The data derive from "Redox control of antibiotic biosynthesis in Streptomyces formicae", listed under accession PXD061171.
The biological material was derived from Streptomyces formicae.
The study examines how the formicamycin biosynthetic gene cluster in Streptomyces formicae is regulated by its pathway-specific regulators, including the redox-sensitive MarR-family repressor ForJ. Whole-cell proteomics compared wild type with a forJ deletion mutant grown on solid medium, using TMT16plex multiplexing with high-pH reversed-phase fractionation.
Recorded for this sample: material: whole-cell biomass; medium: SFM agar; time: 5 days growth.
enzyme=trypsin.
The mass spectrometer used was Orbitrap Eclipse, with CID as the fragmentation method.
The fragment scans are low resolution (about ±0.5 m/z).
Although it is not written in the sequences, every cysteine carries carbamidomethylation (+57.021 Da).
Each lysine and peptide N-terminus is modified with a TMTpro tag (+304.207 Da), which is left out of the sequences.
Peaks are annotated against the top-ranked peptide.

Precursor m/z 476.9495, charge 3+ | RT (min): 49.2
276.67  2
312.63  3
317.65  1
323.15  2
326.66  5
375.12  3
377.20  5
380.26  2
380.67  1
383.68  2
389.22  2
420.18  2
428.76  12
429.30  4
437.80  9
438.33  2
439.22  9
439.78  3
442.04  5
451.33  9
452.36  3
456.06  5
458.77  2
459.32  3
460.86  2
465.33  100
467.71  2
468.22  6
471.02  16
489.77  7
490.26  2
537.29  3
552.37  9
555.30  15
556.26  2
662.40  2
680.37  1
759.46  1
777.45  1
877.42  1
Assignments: [(451.33, "y(1) +K"), (552.37, "y(2) +T"), (777.45, "y(4) +PQ"), (389.22, "y(4)^2+"), (437.80, "y(5)^2+ +P"), (468.22, "b(1) +Y"), (555.30, "b(2) +S"), (375.12, "b(4)^2+ +PP"), (439.22, "b(5)^2+ +Q"), (489.77, "b(6)^2+ +T"), (662.40, "y(3)-18"), (428.76, "y(5)-18^2+"), (537.29, "b(2)-18"), (471.02, "parent-18^3+"), (452.36, "y(1) isotope"), (556.26, "b(2) isotope")]
Suggested sequence: YSPPQTK
How sure: high
Competing matches: none
PTMs: only the fixed ones; Calculated monoisotopic mass: 1427.8270 Da; Source protein: histidine kinase (KY5_1430c, A0A291Q4I7); Protein positions: 281-287; Neutral mass: 1427.827 Da; Residues whose order the peaks leave open: none